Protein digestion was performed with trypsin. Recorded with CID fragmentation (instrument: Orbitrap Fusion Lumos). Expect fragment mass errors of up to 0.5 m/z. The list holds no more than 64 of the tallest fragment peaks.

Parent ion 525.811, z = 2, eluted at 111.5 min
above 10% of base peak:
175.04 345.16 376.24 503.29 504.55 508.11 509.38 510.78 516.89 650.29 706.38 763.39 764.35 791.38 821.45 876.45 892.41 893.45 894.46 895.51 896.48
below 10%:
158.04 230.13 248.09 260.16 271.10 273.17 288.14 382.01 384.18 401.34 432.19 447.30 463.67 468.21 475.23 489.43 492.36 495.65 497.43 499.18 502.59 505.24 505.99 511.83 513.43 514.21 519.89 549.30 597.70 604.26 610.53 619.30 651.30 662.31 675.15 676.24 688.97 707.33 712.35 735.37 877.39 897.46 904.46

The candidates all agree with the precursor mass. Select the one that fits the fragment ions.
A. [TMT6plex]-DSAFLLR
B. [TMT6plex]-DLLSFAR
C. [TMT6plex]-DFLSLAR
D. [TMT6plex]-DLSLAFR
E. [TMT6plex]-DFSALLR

It's A: [TMT6plex]-DSAFLLR. Matched b and y ions: 11 for A, 4 for B, 5 for C, 5 for D and 9 for E.

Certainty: very high, 98%
Marked peaks: b5 763.39, b6 876.45, b4 650.29, prec-H2O^2+ 516.89, y6 706.38, y1 175.04, b1 345.16, b3 503.29, b5 isotope 764.35, y6 isotope 707.33, y2-NH3 271.10, y5 619.30, a5 735.37, b6 isotope 877.39, b4 isotope 651.30, y3-NH3 384.18, y1-NH3 158.04, b2 432.19, y2 288.14, a3 475.23, y3 401.34